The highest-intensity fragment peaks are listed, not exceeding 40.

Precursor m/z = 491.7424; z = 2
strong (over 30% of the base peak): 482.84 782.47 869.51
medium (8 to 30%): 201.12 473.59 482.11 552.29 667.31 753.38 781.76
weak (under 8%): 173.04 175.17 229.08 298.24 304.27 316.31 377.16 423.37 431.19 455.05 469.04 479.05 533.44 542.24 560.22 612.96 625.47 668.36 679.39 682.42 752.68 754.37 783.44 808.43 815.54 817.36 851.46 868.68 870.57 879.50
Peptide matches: {"ISDDELER[Label:13C(6)]": "very high, 99%"}
Mods: a heavy SILAC label on R8
Formula: C33[13C]6H65N11O18
Calculated monoisotopic mass: 981.4710 Da
Precursor error: -0.8 ppm
Explained intensity: 69%
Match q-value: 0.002
Species: Saccharomyces cerevisiae
Observed mass: 981.470 Da
Residues whose order the peaks leave open: L6-R8
Explained peaks:
423.37	y3 +LER[Label:13C(6)]
552.29	y4 +E
667.31	y5 +D
782.47	y6 +D
869.51	y7 +S
201.12	b2 +IS
431.19	b4 +DD
560.22	b5 +E
851.46	y7-H2O
298.24	b3-H2O
542.24	b5-H2O
173.04	a2
482.84	precursor-H2O++
668.36	y5 M+1
783.44	y6 M+1
870.57	y7 M+1

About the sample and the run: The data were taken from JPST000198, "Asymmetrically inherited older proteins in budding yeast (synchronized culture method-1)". Sample species: Saccharomyces cerevisiae. The sample: material: mother cells; treatment: alpha-factor synchronization; time: one cell cycle after G1 release; fraction: fraction 1. Enzyme used for proteolysis: trypsin. Instrument | LTQ Orbitrap. Fragment m/z values are accurate only to about 0.5.